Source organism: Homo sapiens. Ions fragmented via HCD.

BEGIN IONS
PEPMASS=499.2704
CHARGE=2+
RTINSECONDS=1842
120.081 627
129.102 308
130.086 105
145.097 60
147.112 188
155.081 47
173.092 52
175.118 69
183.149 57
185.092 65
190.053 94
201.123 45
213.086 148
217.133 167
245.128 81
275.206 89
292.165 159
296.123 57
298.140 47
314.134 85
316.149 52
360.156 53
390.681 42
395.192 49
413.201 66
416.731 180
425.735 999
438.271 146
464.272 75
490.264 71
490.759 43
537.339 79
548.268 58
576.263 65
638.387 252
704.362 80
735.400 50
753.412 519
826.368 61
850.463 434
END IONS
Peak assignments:
y1 147.112
y2 275.206
y3 438.271
y4 537.339
y5 638.387
y6 753.412
y7 850.463
y7++ 425.735
b2 245.128
b3 360.156
y1-H2O 129.102
y1-NH3 130.086
y6-H2O 735.400
y7-H2O++ 416.731
a2 217.133
parent-H2O++ 490.264
parent-NH3++ 490.759
int. PD-CO 185.092
int. TV 201.123
int. PD 213.086
int. YK 292.165
int. PDT-H2O 296.123
int. DTV-H2O 298.140
int. PDT 314.134
int. DTV 316.149
int. PDTV 413.201
int. PDTVY 576.263
int. PDTVYK 704.362
immonium F 120.081
Match: FPDTVYKK
Assignment confidence: firm, 99%
Formula: C48H72N10O13; Error: -1.8 ppm; Intensity explained: 89%; Organism: Homo sapiens; Precursor neutral mass: 996.526 Da